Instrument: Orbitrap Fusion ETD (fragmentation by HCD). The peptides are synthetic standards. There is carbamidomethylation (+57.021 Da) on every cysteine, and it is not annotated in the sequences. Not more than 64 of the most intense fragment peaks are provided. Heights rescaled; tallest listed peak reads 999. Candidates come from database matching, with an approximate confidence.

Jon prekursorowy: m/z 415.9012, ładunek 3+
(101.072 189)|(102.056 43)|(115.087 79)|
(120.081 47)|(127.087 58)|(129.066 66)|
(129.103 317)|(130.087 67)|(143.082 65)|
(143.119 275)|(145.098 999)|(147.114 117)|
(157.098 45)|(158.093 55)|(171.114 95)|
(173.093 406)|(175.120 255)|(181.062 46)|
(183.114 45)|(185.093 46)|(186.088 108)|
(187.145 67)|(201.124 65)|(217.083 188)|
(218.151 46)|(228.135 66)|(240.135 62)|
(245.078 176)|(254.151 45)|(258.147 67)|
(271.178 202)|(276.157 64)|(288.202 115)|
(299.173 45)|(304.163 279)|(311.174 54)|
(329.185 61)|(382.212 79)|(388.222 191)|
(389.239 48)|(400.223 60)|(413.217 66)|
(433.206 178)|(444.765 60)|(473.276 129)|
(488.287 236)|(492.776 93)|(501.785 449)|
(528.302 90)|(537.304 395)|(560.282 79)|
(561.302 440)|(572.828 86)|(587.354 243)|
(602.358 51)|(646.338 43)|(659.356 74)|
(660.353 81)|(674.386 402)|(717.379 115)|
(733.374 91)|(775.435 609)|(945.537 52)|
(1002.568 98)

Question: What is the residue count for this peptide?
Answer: It has 12 residues.

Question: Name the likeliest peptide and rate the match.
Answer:
#1 TAAGGLTLKEER - 0.99

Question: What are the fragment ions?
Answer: 145.098 (a2), 775.435 (y6), 501.785 (y9²⁺), 561.302 (y4), 173.093 (b2), 674.386 (y5), 537.304 (y10²⁺), 304.163 (y2), 143.119 (int GL-CO), 175.120 (y1), 388.222 (y6²⁺), 101.072 (int AG-CO), 433.206 (y3), 473.276 (y8²⁺), 186.088 (int AGG), 1002.568 (y9), 171.114 (int GL), 492.776 (y9-H2O²⁺), 528.302 (y10-H2O²⁺), 572.828 (y11²⁺), 382.212 (y11³⁺), 115.087 (int AA-CO), 258.147 (int KE), 129.066 (int AG), 228.135 (int GGL), 143.082 (int AA), 240.135 (int KE-H2O), 329.185 (y5-NH3²⁺), 444.765 (y7²⁺), 158.093 (y1-NH3), 945.537 (y8), 299.173 (int AGGL), 102.056 (Imm-E)